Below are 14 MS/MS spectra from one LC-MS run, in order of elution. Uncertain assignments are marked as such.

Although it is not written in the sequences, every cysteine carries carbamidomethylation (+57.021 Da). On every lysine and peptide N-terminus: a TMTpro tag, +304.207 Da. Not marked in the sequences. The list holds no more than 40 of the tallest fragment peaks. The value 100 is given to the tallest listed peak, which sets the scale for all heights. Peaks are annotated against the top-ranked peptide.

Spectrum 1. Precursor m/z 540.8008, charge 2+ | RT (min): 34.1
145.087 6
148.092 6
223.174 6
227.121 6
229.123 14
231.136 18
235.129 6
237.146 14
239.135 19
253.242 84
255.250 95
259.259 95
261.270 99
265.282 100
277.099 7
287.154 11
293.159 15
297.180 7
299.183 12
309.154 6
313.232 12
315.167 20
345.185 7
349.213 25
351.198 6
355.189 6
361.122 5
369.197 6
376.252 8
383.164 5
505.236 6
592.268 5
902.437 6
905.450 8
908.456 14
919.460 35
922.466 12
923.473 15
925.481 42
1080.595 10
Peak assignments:
- 376.252: b(1)
- 505.236: y(4)
- 592.268: y(5)
- 1080.595: parent
Matches:
- ALSSQDR, probable
Residues whose order the peaks leave open: S4-R7

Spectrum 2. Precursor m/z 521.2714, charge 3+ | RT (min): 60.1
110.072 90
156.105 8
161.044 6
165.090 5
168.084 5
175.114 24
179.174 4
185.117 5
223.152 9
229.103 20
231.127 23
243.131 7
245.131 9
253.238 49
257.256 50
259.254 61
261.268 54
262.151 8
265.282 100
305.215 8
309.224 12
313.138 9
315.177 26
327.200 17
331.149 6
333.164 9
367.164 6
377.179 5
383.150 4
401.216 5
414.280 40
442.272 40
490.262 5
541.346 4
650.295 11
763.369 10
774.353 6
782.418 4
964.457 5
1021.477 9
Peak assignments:
- 110.072: imm(H)
- 262.151: y(2)
- 305.215: whole tag
- 377.179: y(3)
- 414.280: a(1)
- 442.272: b(1)
- 490.262: y(4)
- 541.346: b(2)
- 650.295: y(5)
- 763.369: y(6)
- 782.418: b(5)-NH3
- 964.457: y(8)
- 1021.477: y(9)
Matches:
- HVGSNLCLDSR, secure
Residues whose order the peaks leave open: S4-N5, S10-R11

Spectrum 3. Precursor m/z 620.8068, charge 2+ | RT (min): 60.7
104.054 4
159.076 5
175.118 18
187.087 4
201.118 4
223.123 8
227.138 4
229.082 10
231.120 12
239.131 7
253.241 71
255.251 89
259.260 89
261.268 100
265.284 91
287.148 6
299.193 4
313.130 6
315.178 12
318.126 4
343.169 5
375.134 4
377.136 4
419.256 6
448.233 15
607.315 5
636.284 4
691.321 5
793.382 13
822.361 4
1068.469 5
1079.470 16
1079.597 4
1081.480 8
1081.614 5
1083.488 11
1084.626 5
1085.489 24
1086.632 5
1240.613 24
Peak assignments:
- 104.054: imm(M)
- 175.118: y(1)
- 318.126: y(2)-NH3
- 419.256: b(1)
- 448.233: y(3)
- 607.315: b(3)
- 691.321: y(6)
- 793.382: b(5)
- 822.361: y(7)
- 1240.613: parent
Matches:
- NMGADLCR, probable
Residues whose order the peaks leave open: A4-D5, L6-C7

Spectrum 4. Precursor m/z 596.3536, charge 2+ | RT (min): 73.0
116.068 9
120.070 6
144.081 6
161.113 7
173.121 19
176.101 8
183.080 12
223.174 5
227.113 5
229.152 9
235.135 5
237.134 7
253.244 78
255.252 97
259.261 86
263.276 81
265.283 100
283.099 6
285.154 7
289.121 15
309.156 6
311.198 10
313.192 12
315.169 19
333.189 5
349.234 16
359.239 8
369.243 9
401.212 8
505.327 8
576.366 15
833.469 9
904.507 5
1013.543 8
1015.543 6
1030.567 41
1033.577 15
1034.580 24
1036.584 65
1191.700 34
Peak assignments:
- 359.239: y(3)
- 505.327: b(2)
- 576.366: b(3)
- 833.469: b(5)
- 904.507: b(6)
- 1191.700: parent
Matches:
- SLAQEALR, probable
Residues whose order the peaks leave open: S1-L2, Q4-E5, L7-R8

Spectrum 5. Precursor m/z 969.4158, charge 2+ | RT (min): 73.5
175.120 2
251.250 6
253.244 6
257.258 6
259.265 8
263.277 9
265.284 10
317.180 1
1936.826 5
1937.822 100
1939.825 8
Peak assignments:
- 175.120: y(1)
- 1937.822: parent
Matches:
- CCYSCTPQSWER, uncertain

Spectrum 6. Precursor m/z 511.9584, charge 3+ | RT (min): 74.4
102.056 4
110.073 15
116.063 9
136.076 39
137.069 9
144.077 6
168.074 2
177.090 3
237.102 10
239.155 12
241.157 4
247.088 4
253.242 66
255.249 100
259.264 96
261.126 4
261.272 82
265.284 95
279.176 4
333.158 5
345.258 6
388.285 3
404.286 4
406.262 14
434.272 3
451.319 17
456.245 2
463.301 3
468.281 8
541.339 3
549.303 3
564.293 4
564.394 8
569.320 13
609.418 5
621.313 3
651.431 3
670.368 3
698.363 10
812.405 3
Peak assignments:
- 136.076: imm(Y)
- 406.262: b(1)
- 451.319: y(1)
- 564.394: y(2)
- 569.320: b(2)
- 651.431: y(3)
- 670.368: a(3)
- 698.363: b(3)
- 812.405: b(4)
Matches:
- TYENASLK, probable
Residues whose order the peaks leave open: none

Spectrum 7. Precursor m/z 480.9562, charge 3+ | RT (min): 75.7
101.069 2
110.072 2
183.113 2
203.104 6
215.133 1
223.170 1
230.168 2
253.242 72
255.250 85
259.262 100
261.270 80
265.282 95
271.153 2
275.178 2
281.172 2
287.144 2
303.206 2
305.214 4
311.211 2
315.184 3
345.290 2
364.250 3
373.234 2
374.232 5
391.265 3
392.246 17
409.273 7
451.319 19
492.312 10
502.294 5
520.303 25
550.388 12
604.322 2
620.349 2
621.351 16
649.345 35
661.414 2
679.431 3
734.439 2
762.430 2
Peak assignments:
- 305.214: whole tag
- 364.250: a(1)
- 392.246: b(1)
- 451.319: y(1)
- 492.312: a(2)
- 502.294: b(2)-H2O
- 520.303: b(2)
- 550.388: y(2)
- 621.351: a(3)
- 649.345: b(3)
- 661.414: y(3)-H2O
- 679.431: y(3)
- 734.439: a(4)
- 762.430: b(4)
Matches:
- SQELEVK, secure
Residues whose order the peaks leave open: none

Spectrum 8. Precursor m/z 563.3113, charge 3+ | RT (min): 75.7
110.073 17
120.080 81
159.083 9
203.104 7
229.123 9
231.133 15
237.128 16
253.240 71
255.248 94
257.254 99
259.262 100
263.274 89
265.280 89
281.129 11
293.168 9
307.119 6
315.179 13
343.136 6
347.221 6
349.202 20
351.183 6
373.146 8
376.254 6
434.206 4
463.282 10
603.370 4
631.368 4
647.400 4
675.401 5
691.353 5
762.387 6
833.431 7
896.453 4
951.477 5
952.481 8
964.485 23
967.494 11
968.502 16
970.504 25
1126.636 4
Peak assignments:
- 120.080: imm(F)
- 463.282: b(2)
- 631.368: b(4)
- 833.431: b(6)
- 970.504: y(5)
Matches:
- TGPASDFQEK, probable
Residues whose order the peaks leave open: T1-G2, P3-A4, F7-K10

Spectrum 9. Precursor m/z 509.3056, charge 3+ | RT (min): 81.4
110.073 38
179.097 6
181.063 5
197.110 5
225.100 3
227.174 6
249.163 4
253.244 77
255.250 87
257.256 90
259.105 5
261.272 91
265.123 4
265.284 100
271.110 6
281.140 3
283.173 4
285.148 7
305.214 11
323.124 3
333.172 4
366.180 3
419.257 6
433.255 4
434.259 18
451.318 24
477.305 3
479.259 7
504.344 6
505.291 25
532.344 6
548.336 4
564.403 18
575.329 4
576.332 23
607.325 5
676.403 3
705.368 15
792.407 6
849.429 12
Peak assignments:
- 305.214: whole tag
- 434.259: b(1)
- 451.318: y(1)
- 477.305: a(2)
- 505.291: b(2)
- 548.336: a(3)
- 564.403: y(2)
- 576.332: b(3)
- 705.368: b(4)
- 792.407: b(5)
- 849.429: b(6)
Matches:
- EAAESGIIK, secure
Residues whose order the peaks leave open: none

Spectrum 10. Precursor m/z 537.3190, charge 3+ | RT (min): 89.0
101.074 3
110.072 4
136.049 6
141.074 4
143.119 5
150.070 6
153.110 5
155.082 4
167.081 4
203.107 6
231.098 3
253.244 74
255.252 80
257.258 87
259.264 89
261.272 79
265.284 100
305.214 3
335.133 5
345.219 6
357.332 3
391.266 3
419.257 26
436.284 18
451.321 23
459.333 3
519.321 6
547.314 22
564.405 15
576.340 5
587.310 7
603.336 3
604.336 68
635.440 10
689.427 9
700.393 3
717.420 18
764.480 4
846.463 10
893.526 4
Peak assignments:
- 305.214: whole tag
- 391.266: a(1)
- 419.257: b(1)
- 451.321: y(1)
- 519.321: a(2)
- 547.314: b(2)
- 564.405: y(2)
- 576.340: a(3)
- 587.310: b(3)-NH3
- 604.336: b(3)
- 635.440: y(3)
- 689.427: a(4)
- 700.393: b(4)-NH3
- 717.420: b(4)
- 764.480: y(4)
- 846.463: b(5)
- 893.526: y(5)
Matches:
- NQGIEEALK, secure
Residues whose order the peaks leave open: none

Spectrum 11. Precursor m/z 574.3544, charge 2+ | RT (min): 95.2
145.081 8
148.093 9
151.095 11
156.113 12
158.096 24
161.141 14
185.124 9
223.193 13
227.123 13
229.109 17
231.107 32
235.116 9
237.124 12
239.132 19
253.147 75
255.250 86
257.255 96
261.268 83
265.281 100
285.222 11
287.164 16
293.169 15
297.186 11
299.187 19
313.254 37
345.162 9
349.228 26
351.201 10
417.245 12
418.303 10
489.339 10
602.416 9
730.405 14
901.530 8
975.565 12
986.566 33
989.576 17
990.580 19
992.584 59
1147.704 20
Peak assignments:
- 417.245: y(3)
- 418.303: b(1)
- 489.339: b(2)
- 602.416: b(3)
- 730.405: y(6)
- 1147.704: parent
Matches:
- IAIEEIR, uncertain
- LALEELR, outside chance
Mass alone cannot separate the I and L versions.

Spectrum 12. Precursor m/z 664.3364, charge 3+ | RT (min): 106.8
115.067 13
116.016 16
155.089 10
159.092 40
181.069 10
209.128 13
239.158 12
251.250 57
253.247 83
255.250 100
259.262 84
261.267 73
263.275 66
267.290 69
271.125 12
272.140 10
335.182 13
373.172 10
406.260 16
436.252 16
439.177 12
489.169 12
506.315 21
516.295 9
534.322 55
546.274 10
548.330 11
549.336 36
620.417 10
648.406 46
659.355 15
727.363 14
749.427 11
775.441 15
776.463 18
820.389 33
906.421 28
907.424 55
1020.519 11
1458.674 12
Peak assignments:
- 159.092: imm(W)
- 406.260: b(1)
- 506.315: a(2)
- 534.322: b(2)
- 546.274: y(4)
- 659.355: y(5)
- 906.421: y(7)
Matches:
- TQPPEDISCIAWNR, probable
Residues whose order the peaks leave open: P3-I7, S8-C9, A11-R14

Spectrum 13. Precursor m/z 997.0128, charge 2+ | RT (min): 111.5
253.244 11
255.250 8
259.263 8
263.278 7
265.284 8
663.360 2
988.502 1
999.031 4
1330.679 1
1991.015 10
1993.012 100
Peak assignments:
- 663.360: b(3)
- 988.502: parent-NH3++
- 1330.679: y(12)
- 1993.012: parent
Matches:
- TQEPPAAQMEGFLNR, uncertain

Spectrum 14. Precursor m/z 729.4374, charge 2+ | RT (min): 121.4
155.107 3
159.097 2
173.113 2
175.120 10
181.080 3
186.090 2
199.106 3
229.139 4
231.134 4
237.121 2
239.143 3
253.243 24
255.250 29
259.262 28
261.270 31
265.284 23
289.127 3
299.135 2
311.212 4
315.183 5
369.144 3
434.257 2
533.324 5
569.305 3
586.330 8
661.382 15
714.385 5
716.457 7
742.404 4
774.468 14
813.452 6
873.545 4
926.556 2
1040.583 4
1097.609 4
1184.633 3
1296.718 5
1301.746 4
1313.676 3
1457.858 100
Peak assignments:
- 175.120: y(1)
- 716.457: b(4)
- 742.404: y(6)
- 1040.583: y(9)
- 1457.858: parent
Matches:
- LANLPEEVIR, favoured

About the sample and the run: This sample is of Cricetulus griseus origin. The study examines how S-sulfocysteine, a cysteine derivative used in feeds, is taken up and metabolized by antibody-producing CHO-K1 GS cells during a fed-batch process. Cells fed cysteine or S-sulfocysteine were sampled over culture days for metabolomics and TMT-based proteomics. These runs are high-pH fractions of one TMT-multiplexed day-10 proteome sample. The sample: run type: fraction series; strain: CHO-K1 GS; material: cells; extract: tryptic peptides, high pH reversed-phase fraction; fraction: fraction 2. enzyme=trypsin. Acquired on timsTOF Pro.